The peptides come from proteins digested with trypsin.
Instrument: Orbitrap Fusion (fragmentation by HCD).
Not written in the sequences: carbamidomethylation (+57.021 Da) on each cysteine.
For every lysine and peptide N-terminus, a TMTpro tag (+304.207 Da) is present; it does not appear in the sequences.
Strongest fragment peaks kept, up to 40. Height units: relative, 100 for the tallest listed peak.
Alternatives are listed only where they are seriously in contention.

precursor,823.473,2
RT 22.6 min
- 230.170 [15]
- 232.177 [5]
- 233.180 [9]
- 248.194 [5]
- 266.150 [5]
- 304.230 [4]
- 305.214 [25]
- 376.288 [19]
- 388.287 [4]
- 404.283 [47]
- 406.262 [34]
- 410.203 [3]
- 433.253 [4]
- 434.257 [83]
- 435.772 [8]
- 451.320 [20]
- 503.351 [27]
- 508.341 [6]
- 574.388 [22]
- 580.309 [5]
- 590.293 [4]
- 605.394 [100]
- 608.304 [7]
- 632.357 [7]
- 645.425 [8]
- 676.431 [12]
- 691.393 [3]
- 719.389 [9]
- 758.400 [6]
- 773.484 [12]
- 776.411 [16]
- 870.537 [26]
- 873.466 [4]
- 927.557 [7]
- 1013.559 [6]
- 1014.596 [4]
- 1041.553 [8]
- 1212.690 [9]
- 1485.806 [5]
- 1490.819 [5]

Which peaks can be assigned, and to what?
  451.320 y1
  508.341 y2
  605.394 y3
  676.431 y4
  773.484 y5
  870.537 y6
  435.772 y6++
  927.557 y7
  1014.596 y8
  1212.690 y10
  434.257 b1
  632.357 b3
  719.389 b4
  776.411 b5
  873.466 b6
  1041.553 b8
  758.400 b5-H2O
  406.262 a1
  691.393 a4
  1013.559 a8
  266.150 internal PPA
  305.214 cleaved tag

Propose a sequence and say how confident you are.
EPTSGPPAPGK
Conf.: 0.99
Other contenders: none in contention

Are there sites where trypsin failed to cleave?
None were missed.

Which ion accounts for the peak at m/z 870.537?
The signal at m/z 870.537 corresponds to y6, namely the last 6 residues (PPAPGK), charge 1+.

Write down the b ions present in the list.
b1, b3, b4, b5, b6 and b8.